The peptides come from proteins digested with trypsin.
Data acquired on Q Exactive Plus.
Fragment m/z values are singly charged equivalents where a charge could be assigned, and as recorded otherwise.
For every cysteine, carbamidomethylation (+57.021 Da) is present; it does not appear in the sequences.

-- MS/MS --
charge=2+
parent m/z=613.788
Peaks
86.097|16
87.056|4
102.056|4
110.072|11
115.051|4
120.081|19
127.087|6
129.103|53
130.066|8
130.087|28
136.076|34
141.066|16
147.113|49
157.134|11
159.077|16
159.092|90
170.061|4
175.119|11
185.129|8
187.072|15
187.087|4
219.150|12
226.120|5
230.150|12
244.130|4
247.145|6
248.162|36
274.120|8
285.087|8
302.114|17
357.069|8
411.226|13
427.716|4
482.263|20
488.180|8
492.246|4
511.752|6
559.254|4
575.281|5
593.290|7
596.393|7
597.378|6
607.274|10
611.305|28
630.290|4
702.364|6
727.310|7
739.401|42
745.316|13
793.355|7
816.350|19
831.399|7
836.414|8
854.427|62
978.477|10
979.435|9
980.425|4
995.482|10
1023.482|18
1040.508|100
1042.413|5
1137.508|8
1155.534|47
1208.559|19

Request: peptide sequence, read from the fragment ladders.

For the precursor at m/z 613.788 in charge state 2+, the neutral mass is 1225.561 Da.

Series: y; read from: C-terminus; start: water plus a proton (19.018):
y1 147.113: +128.095 = K
y2 248.162: +101.049 = T
y3 411.226: +163.064 = Y
y4 482.263: +71.037 = A
y5 611.305: +129.042 = E
y6 739.401: +128.096 = K
y7 854.427: +115.026 = D
y8 1040.508: +186.081 = W
y9 1155.534: +115.026 = D
The last y ion falls 71.03 short of MH+, which corresponds to A

Take a proton (1.007) as the start and read the b series from the N-terminus:
b ion 187.072: +186.065 = a gap that could be W, or A + D, or E + G
b ion 488.180: +301.108 = a gap that could be D + W
b ion 745.316: +257.136 = a gap that could be A + W, or E + K, or R + T
b ion 816.350: +71.034 = A
Taking water and the last b ion from MH+ leaves 392.21 = a gap, left open

Matched to ADWDKEAYTK, 1225.562 Da calc.

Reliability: near certain, 99%
Assigned peaks: immonium E (102.06), y1-H2O (129.10), y1-NH3 (130.09), immonium Y (136.08), y1 (147.11), a2 (159.08), immonium W (159.09), b2 (187.07), y2-H2O (230.15), internal DK (244.13), y2 (248.16), internal DW-CO (274.12), internal DW (302.11), y3 (411.23), y7(2+) (427.72), y4 (482.26), b4 (488.18), internal KEAY (492.25), y8-H2O(2+) (511.75), internal WDKE (559.25), y5-H2O (593.29), y5 (611.31), b6-H2O (727.31), y6 (739.40), b6 (745.32), b7 (816.35), y7-H2O (836.41), y7 (854.43), y8-NH3 (1023.48), y8 (1040.51), y9 (1155.53)